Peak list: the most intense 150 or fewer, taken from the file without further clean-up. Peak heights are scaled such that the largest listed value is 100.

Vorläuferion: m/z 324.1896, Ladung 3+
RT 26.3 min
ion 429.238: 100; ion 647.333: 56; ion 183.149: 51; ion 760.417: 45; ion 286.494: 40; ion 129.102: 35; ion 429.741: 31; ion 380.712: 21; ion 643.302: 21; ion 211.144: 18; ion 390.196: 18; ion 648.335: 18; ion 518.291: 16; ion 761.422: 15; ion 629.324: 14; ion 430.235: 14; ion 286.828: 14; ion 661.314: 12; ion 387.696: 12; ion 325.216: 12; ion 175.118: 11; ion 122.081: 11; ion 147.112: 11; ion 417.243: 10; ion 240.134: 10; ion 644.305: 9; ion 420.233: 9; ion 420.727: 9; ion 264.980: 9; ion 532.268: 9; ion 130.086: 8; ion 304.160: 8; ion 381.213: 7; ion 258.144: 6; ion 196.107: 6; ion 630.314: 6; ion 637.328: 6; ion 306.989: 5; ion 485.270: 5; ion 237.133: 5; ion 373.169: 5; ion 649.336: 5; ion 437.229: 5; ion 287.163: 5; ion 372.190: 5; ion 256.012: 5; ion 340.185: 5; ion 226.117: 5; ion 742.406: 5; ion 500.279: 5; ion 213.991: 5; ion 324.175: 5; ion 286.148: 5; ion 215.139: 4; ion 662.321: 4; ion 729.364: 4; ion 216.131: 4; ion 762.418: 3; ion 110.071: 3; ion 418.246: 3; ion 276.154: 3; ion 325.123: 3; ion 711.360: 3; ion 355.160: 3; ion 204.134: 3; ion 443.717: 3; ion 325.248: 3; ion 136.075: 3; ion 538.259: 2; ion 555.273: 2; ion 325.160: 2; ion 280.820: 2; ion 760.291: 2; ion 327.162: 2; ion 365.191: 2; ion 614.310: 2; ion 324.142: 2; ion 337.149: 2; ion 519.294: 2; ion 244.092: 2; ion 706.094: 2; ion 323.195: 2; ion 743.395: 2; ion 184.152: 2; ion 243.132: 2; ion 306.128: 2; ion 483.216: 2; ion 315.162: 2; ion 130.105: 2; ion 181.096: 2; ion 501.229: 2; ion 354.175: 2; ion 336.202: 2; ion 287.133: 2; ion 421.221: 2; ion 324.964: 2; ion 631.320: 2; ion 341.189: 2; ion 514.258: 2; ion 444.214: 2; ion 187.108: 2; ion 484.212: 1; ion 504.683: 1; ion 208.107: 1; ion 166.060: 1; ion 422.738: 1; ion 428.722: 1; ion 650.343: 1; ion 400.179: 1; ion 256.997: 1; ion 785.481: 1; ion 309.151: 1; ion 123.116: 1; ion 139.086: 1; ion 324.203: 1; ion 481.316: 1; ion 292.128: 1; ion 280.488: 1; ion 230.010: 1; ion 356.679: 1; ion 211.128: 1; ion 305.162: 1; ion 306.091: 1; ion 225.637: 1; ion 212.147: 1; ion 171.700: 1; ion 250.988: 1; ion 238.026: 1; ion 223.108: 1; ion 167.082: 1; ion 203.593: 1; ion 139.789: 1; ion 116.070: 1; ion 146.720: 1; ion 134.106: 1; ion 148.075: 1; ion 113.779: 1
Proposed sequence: LPLEKNEK
Match confidence: almost certain
Modifications: none
Calculated mass: 969.5495 Da
Precursor mass error: -2.6 ppm
Matched intensity: 66%
Neutral mass: 969.547 Da
Residues the ladder does not order: none
Identified fragments:
129.102 → y1-18
130.086 → y1-17
130.105 → y1-18 isotope
147.112 → y1
183.149 → a2
184.152 → a2 isotope
211.144 → b2
212.147 → b2 isotope
215.139 → internal LE-28
243.132 → internal LE
244.092 → internal NE
258.144 → y2-18
276.154 → y2
286.494 → y7^3+
286.828 → y7^3+ isotope
287.163 → y7^3+ 2nd isotope
315.162 → y5-18^2+
340.185 → internal PLE
341.189 → internal PLE isotope
372.190 → y3-18
373.169 → y3-17
380.712 → y6^2+
381.213 → y6^2+ isotope
390.196 → y3
420.233 → y7-18^2+
420.727 → y7-17^2+
429.238 → y7^2+
429.741 → y7^2+ isotope
485.270 → internal LEKN
500.279 → y4-18
501.229 → internal EKNE
518.291 → y4
519.294 → y4 isotope
629.324 → y5-18
647.333 → y5
648.335 → y5 isotope
649.336 → y5 2nd isotope
650.343 → y5 3rd isotope
711.360 → internal PLEKNE
742.406 → y6-18
743.395 → y6-17
760.417 → y6
761.422 → y6 isotope
762.418 → y6 2nd isotope

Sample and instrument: Sample from Homo sapiens. The digestion used trypsin. Ion dissociation was performed by HCD.